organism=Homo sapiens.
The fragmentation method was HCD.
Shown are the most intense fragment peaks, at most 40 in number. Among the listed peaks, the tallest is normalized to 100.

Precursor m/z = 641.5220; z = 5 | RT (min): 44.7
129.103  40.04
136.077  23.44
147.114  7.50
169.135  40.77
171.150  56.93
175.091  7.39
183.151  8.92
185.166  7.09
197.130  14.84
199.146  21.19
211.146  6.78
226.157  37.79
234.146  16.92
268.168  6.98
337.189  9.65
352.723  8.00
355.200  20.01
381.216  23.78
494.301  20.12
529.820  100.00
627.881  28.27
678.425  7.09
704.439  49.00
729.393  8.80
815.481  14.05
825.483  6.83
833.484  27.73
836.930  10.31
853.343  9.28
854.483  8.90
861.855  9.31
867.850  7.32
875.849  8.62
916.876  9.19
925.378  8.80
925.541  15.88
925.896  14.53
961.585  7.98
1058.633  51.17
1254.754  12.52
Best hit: VC(cam)VGM(ox)NYVDHC(cam)KEQNVPVPKEPIIFSK (fairly confident, 85%); alternatively something else (doubtful, 15%)
Modified residues: carbamidomethylation on C2, oxidation on M5 and carbamidomethylation on C11
Elemental formula: C141H223N37O42S3
Calculated monoisotopic mass: 3202.5613 Da
Matched intensity: 74%
Precursor neutral mass: 3202.574 Da
Residues the ladder does not order: V1-N15, P17-V18, P22-I23
Labelled peaks:
129.103  40.04 <y1-H2O>
136.077  23.44 <imm. Y>
147.114  7.50 <y1>
169.135  40.77 <internal VP-CO>
171.150  56.93 <?>
175.091  7.39 <?>
183.151  8.92 <internal PI-CO>
185.166  7.09 <?>
197.130  14.84 <internal VP>
199.146  21.19 <?>
211.146  6.78 <internal PI>
226.157  37.79 <internal PK>
234.146  16.92 <y2>
268.168  6.98 <?>
337.189  9.65 <internal PKE-H2O>
352.723  8.00 <y6++>
355.200  20.01 <internal PKE>
381.216  23.78 <y3>
494.301  20.12 <y4>
529.820  100.00 <y9++>
627.881  28.27 <y11++>
678.425  7.09 <internal PKEPII>
704.439  49.00 <y6>
729.393  8.80 <?>
815.481  14.05 <?>
825.483  6.83 <?>
833.484  27.73 <y7>
836.930  10.31 <?>
853.343  9.28 <?>
854.483  8.90 <y15-NH3++>
861.855  9.31 <?>
867.850  7.32 <?>
875.849  8.62 <?>
916.876  9.19 <?>
925.378  8.80 <?>
925.541  15.88 <?>
925.896  14.53 <b15++>
961.585  7.98 <y8>
1058.633  51.17 <y9>
1254.754  12.52 <y11>